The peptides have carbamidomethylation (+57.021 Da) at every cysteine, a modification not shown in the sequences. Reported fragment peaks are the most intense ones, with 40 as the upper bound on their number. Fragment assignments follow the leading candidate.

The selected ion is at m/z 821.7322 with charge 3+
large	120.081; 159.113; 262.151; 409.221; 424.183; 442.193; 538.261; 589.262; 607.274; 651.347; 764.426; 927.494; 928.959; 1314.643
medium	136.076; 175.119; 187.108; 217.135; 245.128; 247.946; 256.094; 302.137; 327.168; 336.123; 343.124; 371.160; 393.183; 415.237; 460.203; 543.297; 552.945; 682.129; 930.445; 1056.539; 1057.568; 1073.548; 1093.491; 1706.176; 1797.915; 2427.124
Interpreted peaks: 175.119 = y1; 262.151 = y2; 409.221 = y3; 538.261 = y4; 651.347 = y5; 764.426 = y6; 927.494 = y7; 1056.539 = y8; 1314.643 = y11; 928.959 = y16++; 187.108 = b2; 302.137 = b3; 460.203 = b5; 607.274 = b6; 245.128 = y2-NH3; 371.160 = b4-H2O; 442.193 = b5-H2O; 589.262 = b6-H2O; 159.113 = a2; 415.237 = int. PFGL; 543.297 = int. PFGLQ; 120.081 = F immonium; 136.076 = Y immonium
Candidate: SVDSAFPFGLQGNSEYLIEFSR 0.99
Cleavages seen: 13 of 21
From protein: Cingulin-like protein 1 (CGNL1, Q0VF96)
Order not fixed by the main ion series: S1-V2, S4-A5, P7-Q11, G12-S14

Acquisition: The sample originates from Homo sapiens. Enzymatic digestion was performed using trypsin. Dissociation method: HCD.